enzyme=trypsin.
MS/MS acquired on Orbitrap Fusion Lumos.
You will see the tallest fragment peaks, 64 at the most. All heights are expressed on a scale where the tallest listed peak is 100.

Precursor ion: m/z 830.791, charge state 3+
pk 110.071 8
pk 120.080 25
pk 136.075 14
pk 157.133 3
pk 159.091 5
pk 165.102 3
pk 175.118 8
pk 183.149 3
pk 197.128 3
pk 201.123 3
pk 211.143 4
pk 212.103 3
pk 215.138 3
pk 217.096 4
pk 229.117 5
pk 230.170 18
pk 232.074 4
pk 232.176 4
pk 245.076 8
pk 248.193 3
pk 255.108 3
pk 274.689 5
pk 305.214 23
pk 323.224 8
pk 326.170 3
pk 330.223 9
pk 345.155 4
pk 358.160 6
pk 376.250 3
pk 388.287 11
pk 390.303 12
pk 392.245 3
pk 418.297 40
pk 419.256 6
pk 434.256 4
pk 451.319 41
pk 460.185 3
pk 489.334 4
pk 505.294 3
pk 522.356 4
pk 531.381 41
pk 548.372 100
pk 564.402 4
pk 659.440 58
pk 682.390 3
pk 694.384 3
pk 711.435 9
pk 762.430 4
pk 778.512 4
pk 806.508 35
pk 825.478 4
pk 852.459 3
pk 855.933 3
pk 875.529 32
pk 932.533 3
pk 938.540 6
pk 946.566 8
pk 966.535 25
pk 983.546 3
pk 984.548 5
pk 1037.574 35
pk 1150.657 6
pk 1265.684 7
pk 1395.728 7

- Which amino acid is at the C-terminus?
  Lysine (K)

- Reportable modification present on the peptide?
  Yes, it is modified: a TMTpro tag on the N-terminus, carbamidomethylation on C5 and a TMTpro tag on K16.

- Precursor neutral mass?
  The calculation (m/z − 1.00728) × 3 returns 2489.351 Da.

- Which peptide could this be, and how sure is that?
  [+304.2071]-LIQFC[+57.0215]AIDELGTNYPK[+304.2071] [0.99]

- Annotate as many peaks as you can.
  y1 451.319
y2 548.372
y2^2 274.689
y3 711.435
y4 825.478
y6 983.546
b1 418.297
b2 531.381
b3 659.440
b4 806.508
b5 966.535
b6 1037.574
b7 1150.657
b8 1265.684
a1 390.303
a4 778.512
a5 938.540
ID-28 internal 201.123
ID internal 229.117
C[+57.0215]A internal 232.074
DE internal 245.076
IDE internal 358.160
C[+57.0215]AID internal 460.185
immonium F 120.080
immonium Y 136.075
tag ion 305.214

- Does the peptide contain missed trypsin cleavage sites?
  No missed sites.